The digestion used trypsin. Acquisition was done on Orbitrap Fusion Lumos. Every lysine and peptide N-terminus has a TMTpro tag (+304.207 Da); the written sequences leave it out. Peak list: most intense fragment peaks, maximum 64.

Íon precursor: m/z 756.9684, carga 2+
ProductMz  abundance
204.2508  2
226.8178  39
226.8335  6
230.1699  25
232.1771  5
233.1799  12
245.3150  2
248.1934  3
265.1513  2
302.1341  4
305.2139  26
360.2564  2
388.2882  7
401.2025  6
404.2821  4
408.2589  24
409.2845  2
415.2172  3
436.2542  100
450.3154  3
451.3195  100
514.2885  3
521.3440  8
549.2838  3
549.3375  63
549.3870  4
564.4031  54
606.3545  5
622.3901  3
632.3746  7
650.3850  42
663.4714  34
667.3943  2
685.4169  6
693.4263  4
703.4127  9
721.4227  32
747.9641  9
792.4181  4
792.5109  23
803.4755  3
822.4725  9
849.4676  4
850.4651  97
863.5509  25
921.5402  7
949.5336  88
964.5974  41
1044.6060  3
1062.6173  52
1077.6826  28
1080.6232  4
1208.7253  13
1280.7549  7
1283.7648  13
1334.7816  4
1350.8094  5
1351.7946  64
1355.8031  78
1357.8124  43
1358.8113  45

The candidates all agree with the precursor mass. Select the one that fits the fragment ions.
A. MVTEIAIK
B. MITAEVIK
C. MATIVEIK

Answer B: MITAEVIK.

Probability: 99%
Annotated peaks:
302.13 internal TAE
305.21 whole tag
401.20 internal TAEV
408.26 a1
415.22 internal ITAE
436.25 b1
451.32 y1
521.34 a2
549.34 b2
564.40 y2
622.39 a3
632.37 b3-H2O
650.39 b3
663.47 y3
693.43 a4
703.41 b4-H2O
721.42 b4
747.96 precursor-H2O++
792.51 y4
822.47 a5
850.47 b5
863.55 y5
921.54 a6
949.53 b6
964.60 y6
1044.61 b7-H2O
1062.62 b7
1077.68 y7